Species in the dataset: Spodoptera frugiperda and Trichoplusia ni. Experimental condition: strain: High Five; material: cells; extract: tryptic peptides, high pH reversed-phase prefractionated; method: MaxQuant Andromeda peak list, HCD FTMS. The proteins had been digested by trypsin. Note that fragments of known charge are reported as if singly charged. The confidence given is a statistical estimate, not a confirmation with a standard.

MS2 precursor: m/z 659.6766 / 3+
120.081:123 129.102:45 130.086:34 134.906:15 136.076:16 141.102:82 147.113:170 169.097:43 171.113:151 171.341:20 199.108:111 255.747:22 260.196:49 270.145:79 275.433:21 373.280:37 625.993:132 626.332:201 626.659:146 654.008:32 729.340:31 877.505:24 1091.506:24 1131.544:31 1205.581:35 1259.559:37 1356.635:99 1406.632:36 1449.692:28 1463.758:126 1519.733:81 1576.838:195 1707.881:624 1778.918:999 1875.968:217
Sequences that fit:
- TPAMLWREDLDEFLIK	0.99
Modified residues: none | Elemental formula: C91H141N21O26S | Monoisotopic mass: 1976.0077 Da | Mass error: +0.1 ppm | Explained intensity: 84% | Bonds covered: 10 of 15 | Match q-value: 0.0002 | Species: Trichoplusia ni
Fragment ions: 120.081 immonium F | 129.102 y(1)-H2O | 130.086 y(1)-NH3 | 141.102 PA-CO internal | 147.113 y(1) | 169.097 PA internal | 171.113 a(2) | 199.108 b(2) | 260.196 y(2) | 270.145 b(3) | 373.280 y(3) | 625.993 y(15)(3+) | 626.332 y(15)(3+) M+1 | 729.340 b(12)(2+) | 877.505 y(7) | 1463.758 y(11) | 1576.838 y(12) | 1707.881 y(13) | 1778.918 y(14) | 1875.968 y(15)